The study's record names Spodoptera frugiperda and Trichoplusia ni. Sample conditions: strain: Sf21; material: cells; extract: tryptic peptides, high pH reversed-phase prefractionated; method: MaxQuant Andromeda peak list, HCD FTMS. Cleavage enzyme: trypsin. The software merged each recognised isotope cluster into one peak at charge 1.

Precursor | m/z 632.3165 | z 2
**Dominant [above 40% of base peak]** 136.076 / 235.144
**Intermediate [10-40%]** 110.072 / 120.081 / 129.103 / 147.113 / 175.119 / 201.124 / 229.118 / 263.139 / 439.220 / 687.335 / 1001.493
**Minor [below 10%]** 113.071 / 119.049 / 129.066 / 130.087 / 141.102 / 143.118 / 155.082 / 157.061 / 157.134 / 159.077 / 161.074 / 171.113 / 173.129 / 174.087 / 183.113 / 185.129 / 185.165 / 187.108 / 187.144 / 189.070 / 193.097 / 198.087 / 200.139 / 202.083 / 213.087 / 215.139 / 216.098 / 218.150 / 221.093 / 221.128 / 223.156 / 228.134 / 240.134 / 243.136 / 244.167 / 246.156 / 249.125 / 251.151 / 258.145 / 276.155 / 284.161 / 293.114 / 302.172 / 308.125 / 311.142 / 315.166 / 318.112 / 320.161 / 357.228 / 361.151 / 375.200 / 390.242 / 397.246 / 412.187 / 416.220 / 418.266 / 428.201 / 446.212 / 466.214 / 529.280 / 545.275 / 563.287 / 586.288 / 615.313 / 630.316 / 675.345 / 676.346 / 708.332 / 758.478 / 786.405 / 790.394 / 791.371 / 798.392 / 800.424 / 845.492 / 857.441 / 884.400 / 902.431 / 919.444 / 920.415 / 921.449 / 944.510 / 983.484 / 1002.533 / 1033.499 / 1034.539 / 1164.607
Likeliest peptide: VYGSAVTFYEK
Conf.: 99%
Modifications: none; Molecular formula: C60H86N12O18; Theoretical neutral mass: 1262.6183 Da; Mass error: +0.1 ppm; Explained intensity: 62%; Cleavages seen: 9 of 10; Protein: DENN domain-containing protein Crag isoform X1 (LOC118274167, A0A9R0DBY9); Protein positions: 261-271; Species: Spodoptera frugiperda; Neutral mass: 1262.618 Da; Residues the ladder does not order: V1-Y2
Interpreted peaks: 120.08: imm. F, 129.10: y(1)-H2O, 130.09: y(1)-NH3, 136.08: imm. Y, 143.12: internal AV-CO, 147.11: y(1), 159.08: internal SA, 171.11: internal AV, 173.13: internal VT-CO, 183.11: internal VT-H2O, 193.10: internal YG-CO, 198.09: internal GSA-H2O, 201.12: internal VT, 216.10: internal GSA, 221.09: internal YG, 221.13: internal TF-CO, 235.14: a(2), 249.13: internal TF, 258.15: y(2)-H2O, 263.14: b(2), 276.16: y(2), 293.11: internal YE, 308.13: internal YGS, 311.14: internal FY, 315.17: internal GSAV, 320.16: b(3), 412.19: internal TFY, 439.22: y(3), 586.29: y(4), 687.34: y(5), 786.41: y(6), 857.44: y(7), 983.48: y(9)-H2O, 1001.49: y(9)